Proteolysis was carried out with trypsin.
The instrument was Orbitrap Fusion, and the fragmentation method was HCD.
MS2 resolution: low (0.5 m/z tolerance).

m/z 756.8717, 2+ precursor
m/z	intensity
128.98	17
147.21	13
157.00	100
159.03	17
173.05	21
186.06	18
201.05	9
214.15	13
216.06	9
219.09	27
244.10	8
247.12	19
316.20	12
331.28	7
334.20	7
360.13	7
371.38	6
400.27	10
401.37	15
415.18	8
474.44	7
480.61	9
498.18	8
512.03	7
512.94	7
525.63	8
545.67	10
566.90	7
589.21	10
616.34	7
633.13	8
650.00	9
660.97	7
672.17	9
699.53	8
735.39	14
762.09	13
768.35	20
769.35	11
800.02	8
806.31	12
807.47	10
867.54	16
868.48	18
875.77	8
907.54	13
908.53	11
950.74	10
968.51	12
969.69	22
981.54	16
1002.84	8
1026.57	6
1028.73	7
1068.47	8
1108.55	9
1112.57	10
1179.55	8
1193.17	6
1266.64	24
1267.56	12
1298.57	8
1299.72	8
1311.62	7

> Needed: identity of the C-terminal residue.
That is lysine (K).

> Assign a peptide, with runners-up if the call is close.
VFSANSTAACTELAK
Probability: 0.99

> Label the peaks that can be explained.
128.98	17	y1-H2O
147.21	13	y1
157.00	100	y3-H2O^2+
159.03	17	?
173.05	21	?
186.06	18	?
201.05	9	y2-NH3
214.15	13	?
216.06	9	?
219.09	27	a2
244.10	8	?
247.12	19	b2
316.20	12	b3-H2O
331.28	7	y3
334.20	7	b3
360.13	7	?
371.38	6	?
400.27	10	?
401.37	15	?
415.18	8	?
474.44	7	?
480.61	9	?
498.18	8	?
512.03	7	?
512.94	7	?
525.63	8	?
545.67	10	?
566.90	7	?
589.21	10	b6-NH3
616.34	7	?
633.13	8	?
650.00	9	?
660.97	7	?
672.17	9	?
699.53	8	?
735.39	14	y7
762.09	13	?
768.35	20	?
769.35	11	?
800.02	8	?
806.31	12	y8
807.47	10	?
867.54	16	?
868.48	18	?
875.77	8	?
907.54	13	y9
908.53	11	?
950.74	10	?
968.51	12	?
969.69	22	?
981.54	16	?
1002.84	8	?
1026.57	6	?
1028.73	7	?
1068.47	8	?
1108.55	9	y11
1112.57	10	?
1179.55	8	y12
1193.17	6	?
1266.64	24	y13
1267.56	12	y13 iso1
1298.57	8	?
1299.72	8	?
1311.62	7	?

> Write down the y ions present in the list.
y1, y3, y7, y8, y9, y11, y12 and y13.

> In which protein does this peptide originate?
Phosphoribosyl pyrophosphate synthase-associated protein 1 (Prpsap1, Q9D0M1), residues 10 to 24.